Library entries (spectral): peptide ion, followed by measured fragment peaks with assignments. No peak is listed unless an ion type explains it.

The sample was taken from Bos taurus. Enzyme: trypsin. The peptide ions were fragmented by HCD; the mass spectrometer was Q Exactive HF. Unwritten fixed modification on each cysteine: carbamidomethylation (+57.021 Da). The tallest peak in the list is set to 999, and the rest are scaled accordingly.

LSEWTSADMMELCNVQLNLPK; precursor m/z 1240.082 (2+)
159.0916  536 W immonium, 183.1124  191 b2-H2O, 244.1655  999 y2, 312.1559  459 b3-H2O, 330.1682  202 b3, 357.2500  202 y3, 471.2933  304 y4, 584.3820  264 y5
712.4416  298 y6, 925.5502  186 y8, 1085.5698  400 y9, 1198.6602  281 y10, 1199.6678  375 y10 iso1, 1327.7046  307 y11, 1328.7020  378 y11 iso1, 1458.7434  278 y12
1459.7428  408 y12 iso1, 1589.7875  209 y13, 1590.7777  314 y13 iso1
Reliability: very high, 99%

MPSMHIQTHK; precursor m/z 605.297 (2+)
110.0714  784 H immonium, 129.1023  334 y1-H2O, 147.1131  330 y1, 201.1058  187 a2, 229.1006  177 b2, 284.1718  249 y2, 298.1213  205 b3-H2O, 316.1333  338 b3
385.2208  186 y3, 491.2502  262 y8^2+, 513.2797  248 y4, 530.7694  217 y9-H2O^2+, 539.7760  999 y9^2+, 596.2989  190 p-H2O^2+, 596.7913  161 p-NH3^2+, 626.3611  400 y5
763.4178  532 y6, 894.4595  221 y7, 981.4903  547 y8, 1078.5458  454 y9
Reliability: very high, 99%

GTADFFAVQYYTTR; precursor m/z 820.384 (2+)
120.0811  312 F immonium, 136.0757  259 Y immonium, 175.1188  266 y1, 462.2338  351 int. AVQY, 703.3294  386 y5, 831.3970  638 y6, 930.4643  582 y7, 1001.5020  999 y8
1148.5677  832 y9, 1295.6443  319 y10
Reliability: high, 90%

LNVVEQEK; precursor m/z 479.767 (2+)
129.1024  725 y1-H2O, 147.1130  465 y1, 200.1389  199 a2, 211.1075  361 b2-NH3, 228.1344  999 b2, 276.1561  211 y2, 515.2466  280 y4-H2O, 533.2560  709 y4
632.3263  954 y5, 731.3908  719 y6, 845.4349  472 y7
Reliability: very high, 99%